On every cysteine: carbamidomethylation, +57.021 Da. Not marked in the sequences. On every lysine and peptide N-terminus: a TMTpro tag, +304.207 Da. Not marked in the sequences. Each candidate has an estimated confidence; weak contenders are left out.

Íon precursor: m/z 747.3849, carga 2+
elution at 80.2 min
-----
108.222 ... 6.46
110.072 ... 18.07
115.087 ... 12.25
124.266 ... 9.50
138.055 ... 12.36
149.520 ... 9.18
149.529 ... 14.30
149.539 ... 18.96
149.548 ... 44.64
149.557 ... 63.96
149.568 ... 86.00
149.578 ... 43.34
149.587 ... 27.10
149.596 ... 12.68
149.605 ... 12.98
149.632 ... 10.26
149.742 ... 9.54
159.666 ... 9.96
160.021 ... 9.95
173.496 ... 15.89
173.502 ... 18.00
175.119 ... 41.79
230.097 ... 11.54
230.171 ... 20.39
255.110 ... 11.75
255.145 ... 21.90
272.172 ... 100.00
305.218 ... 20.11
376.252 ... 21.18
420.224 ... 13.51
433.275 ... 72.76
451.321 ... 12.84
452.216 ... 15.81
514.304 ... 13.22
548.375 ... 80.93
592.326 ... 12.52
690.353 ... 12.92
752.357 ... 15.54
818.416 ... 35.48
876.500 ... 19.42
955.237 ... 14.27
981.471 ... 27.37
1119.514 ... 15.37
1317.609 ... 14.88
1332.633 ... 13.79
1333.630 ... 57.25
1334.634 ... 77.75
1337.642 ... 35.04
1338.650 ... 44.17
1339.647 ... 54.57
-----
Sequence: ASECVEIEPR (firm, 99%)
Mass error: +2.4 ppm; Residues the ladder does not order: S2-E3, V5-E6, I7-E8
Assigned peaks:
-----
108.222 ... 6.46 "none"
110.072 ... 18.07 "none"
115.087 ... 12.25 "none"
124.266 ... 9.50 "none"
138.055 ... 12.36 "none"
149.520 ... 9.18 "none"
149.529 ... 14.30 "none"
149.539 ... 18.96 "none"
149.548 ... 44.64 "none"
149.557 ... 63.96 "none"
149.568 ... 86.00 "none"
149.578 ... 43.34 "none"
149.587 ... 27.10 "none"
149.596 ... 12.68 "none"
149.605 ... 12.98 "none"
149.632 ... 10.26 "none"
149.742 ... 9.54 "none"
159.666 ... 9.96 "none"
160.021 ... 9.95 "none"
173.496 ... 15.89 "none"
173.502 ... 18.00 "none"
175.119 ... 41.79 "y1"
230.097 ... 11.54 "none"
230.171 ... 20.39 "none"
255.110 ... 11.75 "none"
255.145 ... 21.90 "y2-17"
272.172 ... 100.00 "y2"
305.218 ... 20.11 "none"
376.252 ... 21.18 "b1"
420.224 ... 13.51 "none"
433.275 ... 72.76 "none"
451.321 ... 12.84 "none"
452.216 ... 15.81 "none"
514.304 ... 13.22 "y4"
548.375 ... 80.93 "none"
592.326 ... 12.52 "b3"
690.353 ... 12.92 "none"
752.357 ... 15.54 "b4"
818.416 ... 35.48 "none"
876.500 ... 19.42 "none"
955.237 ... 14.27 "none"
981.471 ... 27.37 "none"
1119.514 ... 15.37 "none"
1317.609 ... 14.88 "none"
1332.633 ... 13.79 "none"
1333.630 ... 57.25 "none"
1334.634 ... 77.75 "none"
1337.642 ... 35.04 "none"
1338.650 ... 44.17 "none"
1339.647 ... 54.57 "none"
-----

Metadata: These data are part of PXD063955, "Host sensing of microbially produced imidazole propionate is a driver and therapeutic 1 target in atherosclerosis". Sample: Mus musculus. Proteolytic enzyme: trypsin. Instrument: Orbitrap Fusion; fragmentation: HCD.